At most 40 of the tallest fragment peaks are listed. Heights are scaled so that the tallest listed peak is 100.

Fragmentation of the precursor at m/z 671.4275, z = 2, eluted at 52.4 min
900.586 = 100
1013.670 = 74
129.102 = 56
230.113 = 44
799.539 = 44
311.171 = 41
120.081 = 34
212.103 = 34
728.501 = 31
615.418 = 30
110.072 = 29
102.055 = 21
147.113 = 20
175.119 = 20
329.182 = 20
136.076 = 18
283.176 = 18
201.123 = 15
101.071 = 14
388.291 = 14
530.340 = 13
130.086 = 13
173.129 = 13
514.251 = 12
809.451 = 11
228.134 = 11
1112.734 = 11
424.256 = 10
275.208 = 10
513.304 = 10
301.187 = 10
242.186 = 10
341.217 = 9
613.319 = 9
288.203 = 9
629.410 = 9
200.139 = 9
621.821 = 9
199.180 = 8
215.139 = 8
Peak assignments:
147.113: y(1)+
275.208: y(2)+
388.291: y(3)+
615.418: y(6)+
728.501: y(7)+
799.539: y(8)+
900.586: y(9)+
1013.670: y(10)+
1112.734: y(11)+
230.113: b(3)+
329.182: b(4)+
129.102: y(1)-H2O+
130.086: y(1)-NH3+
212.103: b(3)-H2O+
311.171: b(4)-H2O+
424.256: b(5)-H2O+
101.071: a(2)+
301.187: a(4)+
173.129: internal TV-CO
201.123: internal TV
215.139: internal LT
228.134: internal LGG
242.186: internal LK
341.217: internal LGGI
Plausible peptides:
#1 GATVLTALGGILKK: 99%
Calculated monoisotopic mass: 1340.8391 Da
Mass error: +1.0 ppm
Backbone bonds with an ion: 9 of 13
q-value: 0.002
Specificity: one end was not made by the enzyme

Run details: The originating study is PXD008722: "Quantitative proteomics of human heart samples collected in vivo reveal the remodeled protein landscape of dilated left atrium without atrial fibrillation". Derived from Homo sapiens. Experimental condition: material: right atrium biopsy; clinical group: mitral valve regurgitation; fraction: 7. The digestion used trypsin. MS2 spectra: HCD, acquired on Q Exactive.